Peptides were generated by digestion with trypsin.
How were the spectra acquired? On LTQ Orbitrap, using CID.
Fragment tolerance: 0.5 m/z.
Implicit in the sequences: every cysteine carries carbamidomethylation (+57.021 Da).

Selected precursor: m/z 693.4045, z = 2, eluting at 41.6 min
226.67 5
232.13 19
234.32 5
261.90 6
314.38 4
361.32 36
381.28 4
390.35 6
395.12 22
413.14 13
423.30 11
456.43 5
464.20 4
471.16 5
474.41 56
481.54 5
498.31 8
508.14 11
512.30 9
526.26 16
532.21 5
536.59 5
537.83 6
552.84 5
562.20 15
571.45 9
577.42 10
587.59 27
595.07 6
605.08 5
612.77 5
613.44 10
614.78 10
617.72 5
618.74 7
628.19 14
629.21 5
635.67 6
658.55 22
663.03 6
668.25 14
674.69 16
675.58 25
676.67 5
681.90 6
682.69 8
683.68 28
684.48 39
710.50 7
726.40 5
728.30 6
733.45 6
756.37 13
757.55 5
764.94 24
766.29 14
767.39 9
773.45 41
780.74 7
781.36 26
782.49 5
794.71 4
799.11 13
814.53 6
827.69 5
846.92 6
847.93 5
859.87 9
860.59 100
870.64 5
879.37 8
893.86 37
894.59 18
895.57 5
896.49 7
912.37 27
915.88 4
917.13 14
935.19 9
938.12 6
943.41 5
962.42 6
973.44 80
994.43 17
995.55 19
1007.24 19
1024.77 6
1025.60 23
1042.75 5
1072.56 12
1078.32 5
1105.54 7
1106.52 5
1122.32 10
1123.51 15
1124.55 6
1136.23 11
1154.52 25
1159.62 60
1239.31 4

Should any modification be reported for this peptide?
Modifications to report: none.

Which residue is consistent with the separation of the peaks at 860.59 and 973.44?
The observed gap, 112.85, agrees with the residue mass of leucine or isoleucine (L/I), 113.08.

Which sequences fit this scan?
ILSVISDAIIEGR [0.99]

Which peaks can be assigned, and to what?
* 232.13 = y(2)
* 314.38 = b(3)
* 361.32 = y(3)
* 395.12 = b(4)-H2O
* 413.14 = b(4)
* 474.41 = y(4)
* 498.31 = a(5)
* 526.26 = b(5)
* 587.59 = y(5)
* 613.44 = b(6)
* 658.55 = y(6)
* 684.48 = prec-H2O++
* 710.50 = b(7)-H2O
* 728.30 = b(7)
* 756.37 = y(7)-NH3
* 757.55 = y(7)-NH3 isotope
* 773.45 = y(7)
* 781.36 = b(8)-H2O
* 782.49 = b(8)-H2O isotope
* 860.59 = y(8)
* 894.59 = b(9)-H2O
* 895.57 = b(9)-H2O isotope
* 912.37 = b(9)
* 973.44 = y(9)
* 1025.60 = b(10)
* 1072.56 = y(10)
* 1154.52 = b(11)
* 1159.62 = y(11)

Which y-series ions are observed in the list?
y2, y3, y4, y5, y6, y7, y8, y9, y10 and y11.

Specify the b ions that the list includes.
b3, b4, b5, b6, b7, b9, b10 and b11.

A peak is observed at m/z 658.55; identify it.
The peak at m/z 658.55 is y(6): the last 6 residues (AIIEGR), charge 1+.